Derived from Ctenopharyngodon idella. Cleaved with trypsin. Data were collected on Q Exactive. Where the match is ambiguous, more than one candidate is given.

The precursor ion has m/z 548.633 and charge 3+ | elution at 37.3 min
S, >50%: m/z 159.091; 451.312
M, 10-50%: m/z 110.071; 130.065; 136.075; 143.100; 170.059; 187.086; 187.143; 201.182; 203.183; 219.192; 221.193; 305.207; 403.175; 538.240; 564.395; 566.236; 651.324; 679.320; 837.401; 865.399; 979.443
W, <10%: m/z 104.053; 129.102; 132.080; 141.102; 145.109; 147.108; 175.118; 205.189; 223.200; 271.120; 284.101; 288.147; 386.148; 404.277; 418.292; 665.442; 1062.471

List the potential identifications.
MRDYIWNTLK[iTRAQ8plex] - very high

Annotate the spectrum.
451.312 = y1 | 564.395 = y2 | 665.442 = y3 | 288.147 = b2 | 403.175 = b3 | 566.236 = b4 | 679.320 = b5 | 865.399 = b6 | 979.443 = b7 | 271.120 = b2-NH3 | 386.148 = b3-NH3 | 1062.471 = b8-H2O | 538.240 = a4 | 651.324 = a5 | 837.401 = a6 | 104.053 = imm M | 136.075 = imm Y | 159.091 = imm W